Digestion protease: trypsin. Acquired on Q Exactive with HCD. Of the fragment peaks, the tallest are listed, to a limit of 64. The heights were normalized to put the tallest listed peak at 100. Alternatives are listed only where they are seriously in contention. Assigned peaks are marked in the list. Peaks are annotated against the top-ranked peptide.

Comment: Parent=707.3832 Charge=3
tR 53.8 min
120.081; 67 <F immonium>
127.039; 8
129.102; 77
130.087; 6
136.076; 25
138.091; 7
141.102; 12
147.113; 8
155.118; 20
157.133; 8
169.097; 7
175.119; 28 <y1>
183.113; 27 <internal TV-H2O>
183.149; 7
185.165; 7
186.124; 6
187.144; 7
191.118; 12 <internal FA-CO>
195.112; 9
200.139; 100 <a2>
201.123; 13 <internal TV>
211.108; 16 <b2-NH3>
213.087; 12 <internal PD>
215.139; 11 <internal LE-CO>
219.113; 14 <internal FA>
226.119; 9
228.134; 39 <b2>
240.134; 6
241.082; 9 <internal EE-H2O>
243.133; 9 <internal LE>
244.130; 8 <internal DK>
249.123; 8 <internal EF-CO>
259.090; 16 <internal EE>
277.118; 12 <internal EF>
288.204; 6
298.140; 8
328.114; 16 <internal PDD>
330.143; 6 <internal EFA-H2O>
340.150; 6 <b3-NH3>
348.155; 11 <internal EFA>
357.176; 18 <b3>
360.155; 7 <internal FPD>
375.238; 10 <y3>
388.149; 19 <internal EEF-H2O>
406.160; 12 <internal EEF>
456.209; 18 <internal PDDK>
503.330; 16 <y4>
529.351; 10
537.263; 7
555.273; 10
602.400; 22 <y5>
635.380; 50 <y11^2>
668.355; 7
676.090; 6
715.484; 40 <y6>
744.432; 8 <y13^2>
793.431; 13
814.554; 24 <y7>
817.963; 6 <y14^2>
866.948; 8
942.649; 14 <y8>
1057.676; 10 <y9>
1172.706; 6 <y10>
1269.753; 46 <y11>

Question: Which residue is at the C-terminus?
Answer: R (arginine).

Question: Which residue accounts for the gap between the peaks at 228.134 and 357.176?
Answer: It works out to 129.042, which fits glutamate (E) (residue mass 129.043).

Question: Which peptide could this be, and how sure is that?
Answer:
- NLEEFAFPDDKVIVKTVR, 99%

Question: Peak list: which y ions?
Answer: y1, y3, y4, y5, y6, y7, y8, y9, y10, y11, y13 and y14.